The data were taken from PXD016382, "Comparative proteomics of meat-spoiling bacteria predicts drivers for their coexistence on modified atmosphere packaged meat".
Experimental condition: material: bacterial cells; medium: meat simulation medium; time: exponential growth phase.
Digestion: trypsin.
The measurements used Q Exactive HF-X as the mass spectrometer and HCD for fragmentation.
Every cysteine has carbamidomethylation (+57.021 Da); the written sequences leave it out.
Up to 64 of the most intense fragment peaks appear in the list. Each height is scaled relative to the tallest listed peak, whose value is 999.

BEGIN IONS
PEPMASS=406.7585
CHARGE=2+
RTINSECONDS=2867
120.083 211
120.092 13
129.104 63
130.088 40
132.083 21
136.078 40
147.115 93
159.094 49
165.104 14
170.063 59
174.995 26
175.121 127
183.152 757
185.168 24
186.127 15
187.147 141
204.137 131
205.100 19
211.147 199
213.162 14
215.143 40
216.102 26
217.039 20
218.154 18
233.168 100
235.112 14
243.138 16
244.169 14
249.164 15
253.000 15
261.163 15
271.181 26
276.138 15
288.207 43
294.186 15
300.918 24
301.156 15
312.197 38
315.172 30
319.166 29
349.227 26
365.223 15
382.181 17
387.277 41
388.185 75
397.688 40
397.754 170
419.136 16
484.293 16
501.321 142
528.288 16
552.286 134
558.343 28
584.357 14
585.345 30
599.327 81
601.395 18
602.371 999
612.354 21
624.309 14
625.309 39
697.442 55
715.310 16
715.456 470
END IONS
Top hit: PLTNVLR (prob. 99%)
PTMs: none | Share of listed intensity explained: 68% | Bond coverage: 6 of 6 | Termini: one end was not made by the enzyme
Fragment ions: {"175.121": "y1 +R", "288.207": "y2 +L", "387.277": "y3 +V", "501.321": "y4 +N", "602.371": "y5 +T", "715.456": "y6 +L", "211.147": "b2 +PL", "312.197": "b3 +T", "271.181": "y2-NH3", "484.293": "y4-NH3", "584.357": "y5-H2O", "585.345": "y5-NH3", "697.442": "y6-H2O", "349.227": "y6-H2O²⁺", "294.186": "b3-H2O", "183.152": "a2", "397.754": "precursor-H2O²⁺", "185.168": "internal VL-CO", "187.147": "internal LT-CO", "213.162": "internal VL", "215.143": "internal LT", "216.102": "internal TN", "315.172": "internal TNV"}